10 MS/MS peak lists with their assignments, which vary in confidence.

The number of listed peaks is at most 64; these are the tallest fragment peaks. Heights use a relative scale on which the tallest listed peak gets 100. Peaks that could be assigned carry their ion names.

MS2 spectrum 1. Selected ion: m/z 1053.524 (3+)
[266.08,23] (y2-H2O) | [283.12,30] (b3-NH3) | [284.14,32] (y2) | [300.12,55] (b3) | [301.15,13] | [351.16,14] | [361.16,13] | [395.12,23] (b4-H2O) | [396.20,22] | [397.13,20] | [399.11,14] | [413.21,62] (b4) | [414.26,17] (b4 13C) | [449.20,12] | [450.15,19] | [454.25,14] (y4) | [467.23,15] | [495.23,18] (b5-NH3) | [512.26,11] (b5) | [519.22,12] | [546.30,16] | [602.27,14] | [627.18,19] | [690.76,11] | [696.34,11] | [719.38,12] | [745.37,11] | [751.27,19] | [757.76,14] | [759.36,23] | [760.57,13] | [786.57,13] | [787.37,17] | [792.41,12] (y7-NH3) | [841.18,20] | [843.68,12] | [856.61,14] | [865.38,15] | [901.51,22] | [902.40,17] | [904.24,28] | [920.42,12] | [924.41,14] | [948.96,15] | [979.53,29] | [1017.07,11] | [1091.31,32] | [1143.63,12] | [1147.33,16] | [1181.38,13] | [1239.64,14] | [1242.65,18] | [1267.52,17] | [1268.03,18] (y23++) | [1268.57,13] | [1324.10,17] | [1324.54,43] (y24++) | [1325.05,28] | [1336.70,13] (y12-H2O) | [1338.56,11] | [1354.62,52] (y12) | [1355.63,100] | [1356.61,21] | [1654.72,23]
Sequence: NGQLVIGANYTDEMGLKPGDEFNIQLGHK
Probability correct: 90%
Other candidates: none
Monoisotopic mass: 3157.5502 Da
Cleavages seen: 7 of 28
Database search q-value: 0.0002
From protein: SpoVT-AbrB domain-containing protein (Tery_0493, Q118X5)
Observed mass: 3157.550 Da

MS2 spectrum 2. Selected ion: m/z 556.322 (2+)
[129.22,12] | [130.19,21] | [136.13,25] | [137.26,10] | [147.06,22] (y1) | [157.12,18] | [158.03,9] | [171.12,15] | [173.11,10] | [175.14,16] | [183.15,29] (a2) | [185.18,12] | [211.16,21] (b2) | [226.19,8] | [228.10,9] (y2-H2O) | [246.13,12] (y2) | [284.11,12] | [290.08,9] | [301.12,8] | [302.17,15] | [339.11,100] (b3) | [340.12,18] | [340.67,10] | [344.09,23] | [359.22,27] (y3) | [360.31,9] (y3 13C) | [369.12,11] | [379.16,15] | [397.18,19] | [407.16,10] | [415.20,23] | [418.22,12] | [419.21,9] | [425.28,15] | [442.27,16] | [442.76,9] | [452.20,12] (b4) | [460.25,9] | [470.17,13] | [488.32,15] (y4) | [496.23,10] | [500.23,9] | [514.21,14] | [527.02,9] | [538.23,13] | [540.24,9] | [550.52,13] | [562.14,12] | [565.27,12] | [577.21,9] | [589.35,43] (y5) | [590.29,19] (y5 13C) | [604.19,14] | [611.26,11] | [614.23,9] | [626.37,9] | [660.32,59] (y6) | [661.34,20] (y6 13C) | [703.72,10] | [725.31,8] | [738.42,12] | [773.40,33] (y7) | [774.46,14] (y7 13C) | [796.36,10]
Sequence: (pyro)-QVQLATELVK
Probability correct: 99%
Other candidates: none
Monoisotopic mass: 1110.6285 Da
Cleavages seen: 8 of 9
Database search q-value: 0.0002
From protein: DUF561 domain-containing protein (Tery_4571, Q10W27)
Observed mass: 1110.629 Da

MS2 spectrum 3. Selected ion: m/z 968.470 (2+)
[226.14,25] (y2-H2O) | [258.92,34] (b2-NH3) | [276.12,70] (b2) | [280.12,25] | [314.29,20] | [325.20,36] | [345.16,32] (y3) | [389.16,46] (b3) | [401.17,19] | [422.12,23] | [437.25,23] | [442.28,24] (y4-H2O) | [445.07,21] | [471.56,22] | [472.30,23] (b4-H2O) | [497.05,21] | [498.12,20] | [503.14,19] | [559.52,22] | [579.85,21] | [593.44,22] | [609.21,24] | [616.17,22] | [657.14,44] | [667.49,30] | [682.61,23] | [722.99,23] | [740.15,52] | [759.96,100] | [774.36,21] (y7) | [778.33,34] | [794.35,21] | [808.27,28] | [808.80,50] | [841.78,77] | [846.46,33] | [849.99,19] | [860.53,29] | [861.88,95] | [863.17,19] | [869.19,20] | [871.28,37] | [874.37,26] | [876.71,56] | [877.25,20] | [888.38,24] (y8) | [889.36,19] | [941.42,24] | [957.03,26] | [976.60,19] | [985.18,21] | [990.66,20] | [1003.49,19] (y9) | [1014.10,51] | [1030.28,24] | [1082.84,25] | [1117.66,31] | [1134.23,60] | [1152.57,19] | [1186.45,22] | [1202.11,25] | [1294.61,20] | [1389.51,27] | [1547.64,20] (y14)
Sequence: M(ox)QLTTTQLDNSNIDTPK
Probability correct: 90%
Other candidates: none
Monoisotopic mass: 1934.9255 Da
Cleavages seen: 6 of 16
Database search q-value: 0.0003
From protein: Cobalamin synthesis protein, P47K (Tery_0441, Q119C4)
Observed mass: 1934.925 Da

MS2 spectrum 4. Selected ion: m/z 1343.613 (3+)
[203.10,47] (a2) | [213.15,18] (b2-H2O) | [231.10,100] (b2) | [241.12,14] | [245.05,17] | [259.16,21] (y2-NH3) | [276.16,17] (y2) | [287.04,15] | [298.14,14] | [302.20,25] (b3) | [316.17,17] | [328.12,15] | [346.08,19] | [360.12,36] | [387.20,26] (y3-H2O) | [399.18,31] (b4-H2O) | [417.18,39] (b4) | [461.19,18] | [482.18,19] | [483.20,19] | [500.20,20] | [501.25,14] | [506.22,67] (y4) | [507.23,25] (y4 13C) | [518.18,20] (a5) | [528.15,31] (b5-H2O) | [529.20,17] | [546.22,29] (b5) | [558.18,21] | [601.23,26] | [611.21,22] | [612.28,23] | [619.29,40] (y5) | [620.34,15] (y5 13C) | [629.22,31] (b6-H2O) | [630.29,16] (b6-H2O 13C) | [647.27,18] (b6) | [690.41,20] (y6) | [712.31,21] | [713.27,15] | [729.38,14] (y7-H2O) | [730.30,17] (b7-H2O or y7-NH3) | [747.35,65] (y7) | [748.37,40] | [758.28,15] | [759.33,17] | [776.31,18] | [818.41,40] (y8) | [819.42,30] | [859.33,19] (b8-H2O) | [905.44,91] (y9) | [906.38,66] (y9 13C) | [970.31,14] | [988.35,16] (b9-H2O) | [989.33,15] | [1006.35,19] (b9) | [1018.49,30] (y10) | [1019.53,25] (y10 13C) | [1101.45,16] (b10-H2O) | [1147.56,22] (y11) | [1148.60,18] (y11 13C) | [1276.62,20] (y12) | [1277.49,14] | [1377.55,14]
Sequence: TEADETTEEISAGALTEEKTEADETTEEISAGALTEEK
Probability correct: 99%
Other candidates: none
Monoisotopic mass: 4027.8128 Da
Cleavages seen: 16 of 37
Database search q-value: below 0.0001
From protein: Protein serine/threonine phosphatase (Tery_3509, Q10YS5)
Observed mass: 4027.817 Da

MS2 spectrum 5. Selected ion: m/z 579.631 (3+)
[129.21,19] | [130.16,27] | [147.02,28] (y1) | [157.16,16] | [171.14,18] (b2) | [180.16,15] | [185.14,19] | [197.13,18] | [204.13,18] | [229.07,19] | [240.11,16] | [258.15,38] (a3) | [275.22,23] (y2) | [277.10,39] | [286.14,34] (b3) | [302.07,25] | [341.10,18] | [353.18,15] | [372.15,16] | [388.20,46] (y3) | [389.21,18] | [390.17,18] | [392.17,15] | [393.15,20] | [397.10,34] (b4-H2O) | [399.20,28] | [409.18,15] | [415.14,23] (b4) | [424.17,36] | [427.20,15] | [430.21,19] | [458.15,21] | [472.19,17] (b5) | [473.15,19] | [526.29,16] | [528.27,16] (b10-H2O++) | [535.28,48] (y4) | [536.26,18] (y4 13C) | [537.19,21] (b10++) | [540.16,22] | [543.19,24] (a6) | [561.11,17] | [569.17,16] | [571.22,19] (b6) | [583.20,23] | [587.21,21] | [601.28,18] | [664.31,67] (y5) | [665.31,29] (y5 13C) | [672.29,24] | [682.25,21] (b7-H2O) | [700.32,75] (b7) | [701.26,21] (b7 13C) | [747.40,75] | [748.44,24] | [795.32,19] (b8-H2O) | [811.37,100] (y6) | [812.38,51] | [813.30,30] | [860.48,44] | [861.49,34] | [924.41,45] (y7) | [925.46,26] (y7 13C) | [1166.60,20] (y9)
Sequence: IGDEGVEILM(ox)EFLQK
Probability correct: 99%
Other candidates: none
Monoisotopic mass: 1735.8702 Da
Cleavages seen: 13 of 14
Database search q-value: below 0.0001
From protein: GUN4-like (Tery_3036, Q10ZY7)
Observed mass: 1735.871 Da

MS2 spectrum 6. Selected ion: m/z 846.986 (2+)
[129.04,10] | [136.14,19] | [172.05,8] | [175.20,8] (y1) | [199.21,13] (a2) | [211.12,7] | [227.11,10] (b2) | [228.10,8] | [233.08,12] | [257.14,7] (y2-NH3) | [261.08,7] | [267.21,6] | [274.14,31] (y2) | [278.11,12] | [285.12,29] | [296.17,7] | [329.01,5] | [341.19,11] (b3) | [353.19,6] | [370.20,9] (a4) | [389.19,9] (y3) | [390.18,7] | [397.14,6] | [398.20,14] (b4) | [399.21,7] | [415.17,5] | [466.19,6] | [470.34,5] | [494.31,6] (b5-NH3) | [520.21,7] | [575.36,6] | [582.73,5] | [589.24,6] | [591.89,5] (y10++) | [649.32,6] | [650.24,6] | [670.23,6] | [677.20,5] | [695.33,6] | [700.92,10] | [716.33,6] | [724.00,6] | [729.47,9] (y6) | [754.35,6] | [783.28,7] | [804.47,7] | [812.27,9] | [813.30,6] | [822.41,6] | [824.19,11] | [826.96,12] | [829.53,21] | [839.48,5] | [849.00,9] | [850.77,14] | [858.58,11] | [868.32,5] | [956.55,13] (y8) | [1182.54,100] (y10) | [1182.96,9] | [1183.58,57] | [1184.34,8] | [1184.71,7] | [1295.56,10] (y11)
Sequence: LINGIPENLQLVDVR
Probability correct: 99%
Other candidates: none
Monoisotopic mass: 1691.9570 Da
Cleavages seen: 9 of 14
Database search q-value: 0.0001
From protein: Rhodanese-like (Tery_0713, Q118C8)
Observed mass: 1691.957 Da

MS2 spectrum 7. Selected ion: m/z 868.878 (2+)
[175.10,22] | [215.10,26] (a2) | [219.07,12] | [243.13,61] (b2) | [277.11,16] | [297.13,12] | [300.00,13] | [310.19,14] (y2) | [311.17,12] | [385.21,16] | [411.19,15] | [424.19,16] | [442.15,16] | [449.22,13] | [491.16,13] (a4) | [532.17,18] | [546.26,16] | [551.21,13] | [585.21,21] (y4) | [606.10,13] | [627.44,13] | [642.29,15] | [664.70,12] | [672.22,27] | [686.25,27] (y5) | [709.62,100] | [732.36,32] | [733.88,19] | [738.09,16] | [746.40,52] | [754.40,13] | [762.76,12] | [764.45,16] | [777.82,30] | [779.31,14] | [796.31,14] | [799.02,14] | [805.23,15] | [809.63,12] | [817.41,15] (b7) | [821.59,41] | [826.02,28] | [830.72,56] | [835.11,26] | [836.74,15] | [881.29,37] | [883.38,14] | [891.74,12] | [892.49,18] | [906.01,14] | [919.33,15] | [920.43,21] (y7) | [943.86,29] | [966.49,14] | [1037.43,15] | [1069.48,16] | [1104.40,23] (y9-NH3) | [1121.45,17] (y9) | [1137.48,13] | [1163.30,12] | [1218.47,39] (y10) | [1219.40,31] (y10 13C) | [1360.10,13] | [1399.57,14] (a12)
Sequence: IEFEPNSSFTC(cam)DYK
Probability correct: 99%
Other candidates: none
Monoisotopic mass: 1735.7400 Da
Cleavages seen: 7 of 13
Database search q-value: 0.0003
From protein: S-adenosylmethionine:tRNA ribosyltransferase-isomerase (queA, Q118B2)
Observed mass: 1735.741 Da

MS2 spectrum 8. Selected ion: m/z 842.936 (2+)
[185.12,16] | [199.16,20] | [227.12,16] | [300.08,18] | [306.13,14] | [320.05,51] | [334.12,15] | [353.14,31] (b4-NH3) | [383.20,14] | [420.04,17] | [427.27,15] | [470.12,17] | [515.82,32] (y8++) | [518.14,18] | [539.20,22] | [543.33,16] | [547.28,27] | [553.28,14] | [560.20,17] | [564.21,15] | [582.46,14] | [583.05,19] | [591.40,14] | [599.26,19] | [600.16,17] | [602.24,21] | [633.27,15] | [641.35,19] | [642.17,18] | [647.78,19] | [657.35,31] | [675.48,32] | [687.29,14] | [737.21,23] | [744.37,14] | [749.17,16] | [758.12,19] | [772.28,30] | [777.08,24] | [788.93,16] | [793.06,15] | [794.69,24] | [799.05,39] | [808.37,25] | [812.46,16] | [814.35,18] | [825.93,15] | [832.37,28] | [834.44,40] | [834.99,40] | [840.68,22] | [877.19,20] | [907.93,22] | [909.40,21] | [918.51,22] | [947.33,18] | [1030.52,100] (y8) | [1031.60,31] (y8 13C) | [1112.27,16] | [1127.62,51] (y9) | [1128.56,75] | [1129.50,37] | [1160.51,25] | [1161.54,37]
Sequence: QPGSSTPTLNELWVR
Probability correct: 60%
Other candidates: none
Observed mass: 1683.857 Da

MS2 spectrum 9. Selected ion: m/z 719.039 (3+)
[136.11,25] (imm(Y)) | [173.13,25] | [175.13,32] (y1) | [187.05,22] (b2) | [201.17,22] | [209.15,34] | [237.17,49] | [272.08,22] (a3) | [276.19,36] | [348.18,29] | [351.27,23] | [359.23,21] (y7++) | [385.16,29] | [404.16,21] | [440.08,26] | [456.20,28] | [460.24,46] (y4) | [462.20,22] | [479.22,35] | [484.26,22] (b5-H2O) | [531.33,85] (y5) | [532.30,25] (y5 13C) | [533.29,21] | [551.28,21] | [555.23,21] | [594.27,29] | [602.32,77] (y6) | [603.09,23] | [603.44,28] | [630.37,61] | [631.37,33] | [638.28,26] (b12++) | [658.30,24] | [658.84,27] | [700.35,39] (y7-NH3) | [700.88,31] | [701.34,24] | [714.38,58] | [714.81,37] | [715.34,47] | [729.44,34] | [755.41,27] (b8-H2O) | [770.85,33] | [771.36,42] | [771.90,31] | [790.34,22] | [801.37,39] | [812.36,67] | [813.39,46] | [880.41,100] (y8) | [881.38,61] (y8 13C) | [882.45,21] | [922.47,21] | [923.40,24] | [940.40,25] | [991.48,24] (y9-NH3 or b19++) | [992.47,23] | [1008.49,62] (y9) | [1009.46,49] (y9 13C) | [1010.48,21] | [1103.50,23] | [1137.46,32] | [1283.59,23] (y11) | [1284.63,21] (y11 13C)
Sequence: VSIDSVTAVFQQYDAASVVR
Probability correct: 90%
Other candidates: none
Monoisotopic mass: 2154.0957 Da
Cleavages seen: 9 of 19
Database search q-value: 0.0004
From protein: Circadian clock oscillator protein KaiC (kaiC, Q10Y24)
Observed mass: 2154.095 Da

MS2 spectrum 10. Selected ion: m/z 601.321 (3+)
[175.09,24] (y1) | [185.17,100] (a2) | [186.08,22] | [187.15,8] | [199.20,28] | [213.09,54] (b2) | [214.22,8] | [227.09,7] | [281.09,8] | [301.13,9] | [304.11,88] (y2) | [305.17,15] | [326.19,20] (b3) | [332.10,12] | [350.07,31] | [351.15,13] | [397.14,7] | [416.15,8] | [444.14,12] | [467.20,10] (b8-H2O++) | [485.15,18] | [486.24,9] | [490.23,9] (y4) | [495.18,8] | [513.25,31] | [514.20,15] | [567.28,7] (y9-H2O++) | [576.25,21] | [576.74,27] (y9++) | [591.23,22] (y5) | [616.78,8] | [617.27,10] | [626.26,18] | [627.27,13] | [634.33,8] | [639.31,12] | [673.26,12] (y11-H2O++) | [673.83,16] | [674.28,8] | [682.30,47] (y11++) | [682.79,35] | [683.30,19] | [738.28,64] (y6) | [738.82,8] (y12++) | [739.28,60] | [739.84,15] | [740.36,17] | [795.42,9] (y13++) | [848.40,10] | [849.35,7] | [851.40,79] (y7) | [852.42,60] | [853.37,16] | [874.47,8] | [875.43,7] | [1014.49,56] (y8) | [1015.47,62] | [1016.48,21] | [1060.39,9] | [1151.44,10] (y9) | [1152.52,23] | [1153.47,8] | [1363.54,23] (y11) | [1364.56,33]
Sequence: IVLIPDHYIFTADER
Probability correct: 99%
Other candidates: none
Monoisotopic mass: 1800.9410 Da
Cleavages seen: 11 of 14
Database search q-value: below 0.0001
From protein: Homoaconitate hydratase family protein (Tery_2728, Q111B2)
Observed mass: 1800.941 Da

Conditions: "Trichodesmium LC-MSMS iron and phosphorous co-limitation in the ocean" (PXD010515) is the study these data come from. Sample organism: Trichodesmium erythraeum IMS101. Recorded for this sample: strain: IMS101. The digesting enzyme was trypsin. Instrument for these spectra: Orbitrap Fusion. The fragment scans are low resolution (about ±0.5 m/z).